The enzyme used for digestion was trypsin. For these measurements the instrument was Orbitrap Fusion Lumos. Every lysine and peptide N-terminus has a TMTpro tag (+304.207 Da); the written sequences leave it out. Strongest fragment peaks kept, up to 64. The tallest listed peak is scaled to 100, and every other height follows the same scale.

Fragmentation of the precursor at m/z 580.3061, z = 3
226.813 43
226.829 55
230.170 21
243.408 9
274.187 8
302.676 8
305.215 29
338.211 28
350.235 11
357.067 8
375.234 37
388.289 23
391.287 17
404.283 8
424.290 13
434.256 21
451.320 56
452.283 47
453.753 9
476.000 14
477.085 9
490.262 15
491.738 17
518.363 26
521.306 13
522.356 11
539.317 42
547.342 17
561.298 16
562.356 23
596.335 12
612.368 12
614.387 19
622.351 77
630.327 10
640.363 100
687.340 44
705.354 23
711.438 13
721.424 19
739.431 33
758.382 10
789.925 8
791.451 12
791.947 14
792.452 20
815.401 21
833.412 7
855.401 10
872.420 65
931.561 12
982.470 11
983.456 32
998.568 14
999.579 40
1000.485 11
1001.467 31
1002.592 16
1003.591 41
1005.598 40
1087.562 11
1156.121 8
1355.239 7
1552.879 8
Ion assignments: none
Peptide call: not identified
Observed mass: 1737.896 Da